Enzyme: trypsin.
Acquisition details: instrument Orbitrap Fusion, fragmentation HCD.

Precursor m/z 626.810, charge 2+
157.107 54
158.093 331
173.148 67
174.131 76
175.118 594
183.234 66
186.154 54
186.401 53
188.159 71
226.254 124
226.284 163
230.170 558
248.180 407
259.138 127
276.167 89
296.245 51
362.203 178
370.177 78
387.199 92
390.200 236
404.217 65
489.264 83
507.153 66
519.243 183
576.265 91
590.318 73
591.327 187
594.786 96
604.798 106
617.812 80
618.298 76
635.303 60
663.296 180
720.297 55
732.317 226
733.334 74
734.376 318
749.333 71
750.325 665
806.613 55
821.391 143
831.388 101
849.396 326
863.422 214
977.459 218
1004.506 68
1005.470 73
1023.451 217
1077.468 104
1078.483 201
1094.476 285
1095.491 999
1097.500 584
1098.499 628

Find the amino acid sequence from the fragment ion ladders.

Precursor at m/z 626.810 and 2+, hence neutral mass 1251.605 Da.

In the y series, reading runs from the C-terminus and begins at water plus a proton (19.018):
y1 175.118: +156.100 = R
y2 276.167: +101.049 = T
y? 734.376: +458.209 = a gap of unknown composition
y? 863.422: +129.046 = E
How far from the last y ion to MH+? 389.19 = C(+57.02) with the terminal +229.16

b ladder, read from the N-terminal end, beginning with a proton (1.007):
b1 390.200: +389.193 = C(+57.02) with the terminal +229.16
b2 519.243: +129.043 = E
b3 576.265: +57.022 = G
b4 663.296: +87.031 = S
b5 750.325: +87.029 = S
b6 849.396: +99.071 = V
b7 977.459: +128.063 = Q
MH+ - H2O - last b ion: 257.14 = possibly R + T (order not shown)

The peptide (+229.16)-C(+57.02)EGSSVQTR is the match, with a theoretical mass of 1251.608 Da.

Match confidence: 0.99
What each peak is:
175.12 y_1
276.17 y_2
734.38 y_7
863.42 y_8
390.20 b_1
519.24 b_2
576.27 b_3
663.30 b_4
750.33 b_5
849.40 b_6
977.46 b_7
157.11 y_1-H2O
158.09 y_1-NH3
259.14 y_2-NH3
387.20 y_3-NH3
732.32 b_5-H2O
831.39 b_6-H2O
362.20 a_1
635.30 a_4
617.81 precursor-H2O++
618.30 precursor-NH3++
230.17 whole tag